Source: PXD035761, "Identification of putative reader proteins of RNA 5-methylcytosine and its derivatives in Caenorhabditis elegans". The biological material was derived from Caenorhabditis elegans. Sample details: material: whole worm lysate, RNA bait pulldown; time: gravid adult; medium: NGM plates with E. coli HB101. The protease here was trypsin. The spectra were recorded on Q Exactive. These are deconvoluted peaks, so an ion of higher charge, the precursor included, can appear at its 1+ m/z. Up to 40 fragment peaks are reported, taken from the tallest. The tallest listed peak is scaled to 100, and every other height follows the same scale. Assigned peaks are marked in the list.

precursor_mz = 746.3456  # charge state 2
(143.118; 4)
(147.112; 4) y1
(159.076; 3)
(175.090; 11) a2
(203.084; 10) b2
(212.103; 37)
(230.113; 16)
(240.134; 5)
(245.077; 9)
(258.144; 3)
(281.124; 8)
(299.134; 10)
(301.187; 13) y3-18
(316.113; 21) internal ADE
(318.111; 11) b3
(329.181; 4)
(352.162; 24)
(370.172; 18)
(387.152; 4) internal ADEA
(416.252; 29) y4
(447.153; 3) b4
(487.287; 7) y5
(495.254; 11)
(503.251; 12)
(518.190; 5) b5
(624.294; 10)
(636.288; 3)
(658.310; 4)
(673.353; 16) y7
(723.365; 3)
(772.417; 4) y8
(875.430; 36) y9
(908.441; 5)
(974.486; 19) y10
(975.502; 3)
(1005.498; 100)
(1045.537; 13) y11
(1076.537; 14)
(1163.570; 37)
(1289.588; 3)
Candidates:
* MADEAVCVGEAPTAK (0.99)
Modifications: none | Theoretical neutral mass: 1490.6745 Da | Error: +1.4 ppm | Intensity explained: 37% | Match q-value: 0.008 | From protein: Propionyl-CoA carboxylase alpha chain, mitochondrial (pcca-1, Q19842) | Species: Caenorhabditis elegans | Stretches of unproven order: M1-A2, G9-E10, P12-A14